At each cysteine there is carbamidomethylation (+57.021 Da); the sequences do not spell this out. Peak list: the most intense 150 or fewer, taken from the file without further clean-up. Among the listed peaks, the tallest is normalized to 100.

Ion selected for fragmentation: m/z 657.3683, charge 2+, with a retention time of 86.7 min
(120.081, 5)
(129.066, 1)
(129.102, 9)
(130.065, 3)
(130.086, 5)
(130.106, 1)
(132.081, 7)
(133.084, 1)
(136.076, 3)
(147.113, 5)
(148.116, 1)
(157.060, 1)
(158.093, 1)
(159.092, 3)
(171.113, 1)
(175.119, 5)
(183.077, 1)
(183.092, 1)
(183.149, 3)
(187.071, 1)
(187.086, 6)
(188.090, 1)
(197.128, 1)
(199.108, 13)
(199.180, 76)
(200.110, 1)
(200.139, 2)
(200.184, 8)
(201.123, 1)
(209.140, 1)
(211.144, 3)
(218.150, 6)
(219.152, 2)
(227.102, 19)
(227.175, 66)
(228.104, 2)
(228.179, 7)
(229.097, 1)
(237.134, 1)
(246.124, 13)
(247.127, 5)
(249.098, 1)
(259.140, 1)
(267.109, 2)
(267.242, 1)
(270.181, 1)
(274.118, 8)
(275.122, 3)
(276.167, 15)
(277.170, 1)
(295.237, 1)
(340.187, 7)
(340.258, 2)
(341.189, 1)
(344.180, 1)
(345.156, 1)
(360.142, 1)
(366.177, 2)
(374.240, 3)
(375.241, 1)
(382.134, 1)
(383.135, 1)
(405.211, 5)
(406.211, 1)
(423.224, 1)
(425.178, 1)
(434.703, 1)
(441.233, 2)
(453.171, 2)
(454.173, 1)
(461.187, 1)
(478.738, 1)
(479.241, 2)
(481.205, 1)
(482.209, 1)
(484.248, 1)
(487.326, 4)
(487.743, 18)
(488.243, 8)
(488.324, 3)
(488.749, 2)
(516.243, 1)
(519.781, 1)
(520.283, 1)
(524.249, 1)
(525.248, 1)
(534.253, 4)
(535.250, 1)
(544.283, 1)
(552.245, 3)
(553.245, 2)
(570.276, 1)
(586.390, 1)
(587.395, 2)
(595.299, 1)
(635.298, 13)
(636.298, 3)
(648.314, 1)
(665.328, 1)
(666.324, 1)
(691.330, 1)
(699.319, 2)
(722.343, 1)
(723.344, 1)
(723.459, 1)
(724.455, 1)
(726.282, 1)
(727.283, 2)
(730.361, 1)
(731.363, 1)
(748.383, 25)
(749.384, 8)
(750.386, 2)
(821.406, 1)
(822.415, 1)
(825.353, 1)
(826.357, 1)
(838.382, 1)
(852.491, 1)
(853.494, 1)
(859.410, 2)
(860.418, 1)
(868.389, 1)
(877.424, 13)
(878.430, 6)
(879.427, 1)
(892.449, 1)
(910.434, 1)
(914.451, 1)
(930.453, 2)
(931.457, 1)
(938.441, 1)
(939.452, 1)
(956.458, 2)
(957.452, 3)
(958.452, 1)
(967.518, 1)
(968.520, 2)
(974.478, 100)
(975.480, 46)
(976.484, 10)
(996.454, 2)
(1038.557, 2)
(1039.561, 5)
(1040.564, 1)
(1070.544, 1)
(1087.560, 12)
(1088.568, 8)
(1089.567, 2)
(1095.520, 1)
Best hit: LIIPELTEETR
Match confidence: firm
Also possible: n/a
Chemical formula: C58H100N14O20
Calculated mass: 1312.7238 Da
Mass error: -1.4 ppm
Share of listed intensity explained: 74%
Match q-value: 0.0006
Order taken from the database: none
Fragment annotation:
mz,ion
158.093,y1-17
175.119,y1
183.149,internal-IP-28
199.108,internal-PE-28
199.180,a2
200.110,internal-PE-28 M+1
200.184,a2 M+1
211.144,internal-IP
227.102,internal-PE
227.175,b2
228.104,internal-PE M+1
228.179,b2 M+1
259.140,y2-17
276.167,y2
277.170,y2 M+1
340.187,internal-IPE
340.258,b3
341.189,internal-IPE M+1
344.180,internal-ELT
360.142,internal-TEE
405.211,y3
406.211,y3 M+1
441.233,internal-PELT
461.187,internal-TEET
478.738,y8-18^2
479.241,y8-18^2 M+1
487.743,y8^2
488.243,y8^2 M+1
488.749,y8^2 M+2
516.243,y4-18
534.253,y4
544.283,y9^2
570.276,internal-PELTE
635.298,y5
636.298,y5 M+1
699.319,internal-PELTEE
731.363,y6-17
748.383,y6
749.384,y6 M+1
750.386,y6 M+2
859.410,y7-18
860.418,y7-18 M+1
877.424,y7
878.430,y7 M+1
879.427,y7 M+2
957.452,y8-17
958.452,y8-17 M+1
974.478,y8
975.480,y8 M+1
976.484,y8 M+2
1070.544,y9-17
1087.560,y9
1088.568,y9 M+1
1089.567,y9 M+2

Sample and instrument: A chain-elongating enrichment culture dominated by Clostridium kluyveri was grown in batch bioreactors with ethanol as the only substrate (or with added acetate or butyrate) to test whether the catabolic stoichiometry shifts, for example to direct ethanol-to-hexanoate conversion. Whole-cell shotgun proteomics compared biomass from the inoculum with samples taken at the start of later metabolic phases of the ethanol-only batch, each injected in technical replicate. The sample: organism: Clostridium kluyveri-dominated enrichment culture; material: cell pellet; medium: mineral medium. The digesting enzyme was trypsin. Peptides were fragmented with HCD and the spectra were recorded on Q Exactive.